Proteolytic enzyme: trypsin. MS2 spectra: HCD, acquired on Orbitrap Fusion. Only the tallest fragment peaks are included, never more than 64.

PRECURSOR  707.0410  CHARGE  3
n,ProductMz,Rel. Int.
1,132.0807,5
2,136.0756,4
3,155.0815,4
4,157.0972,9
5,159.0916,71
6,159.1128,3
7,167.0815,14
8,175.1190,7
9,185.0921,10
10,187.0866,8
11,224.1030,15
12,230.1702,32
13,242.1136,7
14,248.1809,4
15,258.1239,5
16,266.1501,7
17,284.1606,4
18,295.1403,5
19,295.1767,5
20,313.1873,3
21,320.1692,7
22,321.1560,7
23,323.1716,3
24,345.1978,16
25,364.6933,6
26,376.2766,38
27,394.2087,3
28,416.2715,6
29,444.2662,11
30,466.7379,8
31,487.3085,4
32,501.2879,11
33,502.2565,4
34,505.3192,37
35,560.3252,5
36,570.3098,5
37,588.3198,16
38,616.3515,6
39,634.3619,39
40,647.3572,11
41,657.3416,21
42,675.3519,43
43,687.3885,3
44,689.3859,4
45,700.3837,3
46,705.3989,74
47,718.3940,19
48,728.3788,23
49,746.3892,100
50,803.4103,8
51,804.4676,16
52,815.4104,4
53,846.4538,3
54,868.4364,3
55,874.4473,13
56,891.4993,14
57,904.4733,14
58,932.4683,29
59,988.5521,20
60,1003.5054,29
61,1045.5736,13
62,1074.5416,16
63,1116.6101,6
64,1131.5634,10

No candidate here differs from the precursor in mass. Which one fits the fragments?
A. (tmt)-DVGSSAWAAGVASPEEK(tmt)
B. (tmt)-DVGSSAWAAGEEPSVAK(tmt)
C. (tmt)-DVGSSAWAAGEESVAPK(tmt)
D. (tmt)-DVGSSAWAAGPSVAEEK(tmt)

Best fit: D
Matched b and y ions: 16 for A, 14 for B, 14 for C and 19 for D.

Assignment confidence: 0.99
What each peak is:
int. GP: 155.08
int. VG: 157.10
immonium W: 159.09
int. PS-H2O: 167.08
int. PS: 185.09
int. GPS-H2O: 224.10
cleaved tag: 230.17
int. GPS: 242.11
int. AW: 258.12
int. PSV-H2O: 266.15
int. PSV: 284.16
b1: 345.20
y1: 376.28
a2: 416.27
b2: 444.27
y2-H2O: 487.31
b3: 501.29
y2: 505.32
a4: 560.33
b4-H2O: 570.31
b4: 588.32
y3-H2O: 616.35
y3: 634.36
a5: 647.36
b5-H2O: 657.34
b5: 675.35
y4-H2O: 687.39
y4: 705.40
a6: 718.39
b6-H2O: 728.38
b6: 746.39
y5: 804.47
y6: 891.50
a7: 904.47
b7: 932.47
y7: 988.55
b8: 1003.51
y8: 1045.57
b9: 1074.54
y9: 1116.61
b10: 1131.56